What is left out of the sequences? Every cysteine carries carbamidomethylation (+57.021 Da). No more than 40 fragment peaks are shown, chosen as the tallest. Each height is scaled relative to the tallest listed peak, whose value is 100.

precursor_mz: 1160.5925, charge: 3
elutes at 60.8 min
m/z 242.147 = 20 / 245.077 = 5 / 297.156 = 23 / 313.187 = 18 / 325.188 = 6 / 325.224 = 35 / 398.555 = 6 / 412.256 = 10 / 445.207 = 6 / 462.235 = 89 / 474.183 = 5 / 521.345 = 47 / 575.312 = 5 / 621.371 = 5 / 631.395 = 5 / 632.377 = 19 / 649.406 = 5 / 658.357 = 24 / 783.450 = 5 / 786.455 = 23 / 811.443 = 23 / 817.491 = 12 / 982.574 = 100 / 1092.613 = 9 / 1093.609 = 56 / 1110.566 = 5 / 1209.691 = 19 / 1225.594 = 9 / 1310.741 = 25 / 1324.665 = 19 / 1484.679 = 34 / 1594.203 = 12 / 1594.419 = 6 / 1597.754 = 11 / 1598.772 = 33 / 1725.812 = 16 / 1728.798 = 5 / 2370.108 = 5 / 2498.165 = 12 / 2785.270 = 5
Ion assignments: 242.147: b2, 245.077: int. DE, 297.156: int. PQA, 313.187: b3, 325.188: int. VQP, 325.224: int. PVK, 412.256: b4, 445.207: y4-NH3, 462.235: y4, 474.183: int. QTDE, 521.345: int. PVKPV, 658.357: y6, 783.450: a7, 786.455: y7, 811.443: b7, 982.574: y9, 1093.609: y10-NH3, 1110.566: b10, 1209.691: y11, 1225.594: b11, 1310.741: y12, 1324.665: b12, 1484.679: b13, 1597.754: b14, 1725.812: b15, 2370.108: b21, 2498.165: b22
Peptide call: LQAVVYHPSDDVCLQTDEVTVQPVKPVPQAF, 99%
Formula: C156H243N39O49S; Calculated monoisotopic mass: 3478.7443 Da; Bonds covered: 17 of 30; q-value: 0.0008; Species: Schistosoma mansoni; Order not fixed by the main ion series: L1-Q2, V5-H7, P8-D10, T16-V19, P23-V24, P26-V27, P28-F31

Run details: The biological source of the sample is Schistosoma mansoni. The sample: material: esophageal fragment; time: adult, 45 days after mouse infection. The digesting enzyme was trypsin.